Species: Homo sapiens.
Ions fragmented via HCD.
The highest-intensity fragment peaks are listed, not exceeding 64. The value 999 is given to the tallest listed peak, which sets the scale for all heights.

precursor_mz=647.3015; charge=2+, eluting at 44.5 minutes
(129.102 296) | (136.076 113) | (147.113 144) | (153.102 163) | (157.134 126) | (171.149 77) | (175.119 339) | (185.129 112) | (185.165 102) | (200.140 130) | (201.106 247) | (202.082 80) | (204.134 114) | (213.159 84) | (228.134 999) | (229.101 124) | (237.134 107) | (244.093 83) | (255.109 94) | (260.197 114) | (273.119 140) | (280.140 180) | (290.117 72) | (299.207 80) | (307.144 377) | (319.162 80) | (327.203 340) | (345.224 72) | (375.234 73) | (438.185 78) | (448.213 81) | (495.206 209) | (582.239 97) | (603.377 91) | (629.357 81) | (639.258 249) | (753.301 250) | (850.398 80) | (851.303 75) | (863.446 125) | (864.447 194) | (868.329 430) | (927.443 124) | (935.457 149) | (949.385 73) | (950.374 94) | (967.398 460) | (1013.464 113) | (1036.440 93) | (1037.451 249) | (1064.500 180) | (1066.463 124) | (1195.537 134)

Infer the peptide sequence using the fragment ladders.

At charge 2+, a precursor m/z of 647.3015 gives a neutral mass of 1292.588 Da.

In the y series, reading runs from the C-terminus and begins at water plus a proton (19.018):
y1 147.113: +128.095 = K
y2 307.144: +160.031 = C(+57.02)
y3 438.185: +131.041 = M
y4 495.206: +57.021 = G
y5 582.239: +87.033 = S
y6 639.258: +57.019 = G
y7 753.301: +114.043 = N
y8 868.329: +115.028 = D
y9 967.398: +99.069 = V
y10 1066.463: +99.065 = V
MH+ exceeds the last y ion by 227.13, corresponding to a gap (could be A + R, or L/I + N, or Q + V, in either order)

Starting from a proton (1.007), the b series reads from the N-terminus:
b2 228.134: +227.127 = a gap (could be A + R, or L/I + N, or Q + V, in either order)
b3 327.203: +99.069 = V

Result: [227.127]VVDNGSGMC(cam)K, incomplete where a mass is shown.

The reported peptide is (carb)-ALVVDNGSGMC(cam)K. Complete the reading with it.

(carb)-AL weighs 227.127, for the gap of 227.127.
The whole peptide comes to 1292.585 Da, against 1292.588 measured.

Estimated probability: 99%
Identified fragments: 147.113 is y1; 307.144 is y2; 438.185 is y3; 495.206 is y4; 582.239 is y5; 639.258 is y6; 753.301 is y7; 868.329 is y8; 967.398 is y9; 1066.463 is y10; 228.134 is b2; 327.203 is b3; 129.102 is y1-H2O; 290.117 is y2-NH3; 851.303 is y8-NH3; 949.385 is y9-H2O; 950.374 is y9-NH3; 200.140 is a2; 299.207 is a3; 185.165 is int(LV-CO); 202.082 is int(GSG); 213.159 is int(LV)